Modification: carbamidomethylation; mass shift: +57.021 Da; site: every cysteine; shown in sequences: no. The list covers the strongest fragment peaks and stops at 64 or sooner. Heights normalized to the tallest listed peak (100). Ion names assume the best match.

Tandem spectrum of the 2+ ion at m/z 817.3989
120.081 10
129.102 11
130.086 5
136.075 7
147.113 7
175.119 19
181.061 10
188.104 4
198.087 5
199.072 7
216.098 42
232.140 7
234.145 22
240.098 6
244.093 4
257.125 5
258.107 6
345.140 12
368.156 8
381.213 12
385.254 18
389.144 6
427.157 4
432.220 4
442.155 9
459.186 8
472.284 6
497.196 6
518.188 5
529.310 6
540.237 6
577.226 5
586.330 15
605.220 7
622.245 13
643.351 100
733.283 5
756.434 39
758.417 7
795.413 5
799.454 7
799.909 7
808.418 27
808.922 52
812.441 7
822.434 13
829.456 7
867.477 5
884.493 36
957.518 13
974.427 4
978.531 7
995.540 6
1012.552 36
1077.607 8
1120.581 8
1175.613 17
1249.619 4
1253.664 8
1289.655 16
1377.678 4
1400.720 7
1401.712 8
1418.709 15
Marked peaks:
y1 +R	175.119
y3 +PL	385.254
y4 +S	472.284
y5 +G	529.310
y6 +G	586.330
y7 +G	643.351
y8 +I	756.434
y9 +Q	884.493
y10 +Q	1012.552
y11 +Y	1175.613
y12 +N	1289.655
y13 +E	1418.709
b2 +SQ	216.098
b3 +E	345.140
b4 +N	459.186
b5 +Y	622.245
b2-H2O	198.087
b2-NH3	199.072
b4-NH3	442.155
b5-NH3	605.220
b6-NH3	733.283
b8-NH3	974.427
a2	188.104
internal-QE-H2O	240.098
internal-EN	244.093
internal-QQ	257.125
internal-QE	258.107
Y immonium	136.075
What it could be: {"SQENYQQIGGGSPLR": "99%"}
Calculated mass: 1632.7856 Da
Intensity explained: 58%
Bond coverage: 12 of 14
Residues the ladder does not order: S1-Q2, P13-L14

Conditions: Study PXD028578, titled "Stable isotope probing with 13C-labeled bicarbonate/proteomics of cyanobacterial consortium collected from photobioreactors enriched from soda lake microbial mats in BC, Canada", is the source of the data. Sample conditions: organism: cyanobacterial consortium (Candidatus Phormidium alkaliphilum with heterotrophic bacteria); material: cell pellet; treatment: 13C-bicarbonate (2% 13C); setting: stirred photobioreactor, 16:8 h light:dark. Enzymatic digestion was performed using trypsin. Acquired on Q Exactive with HCD.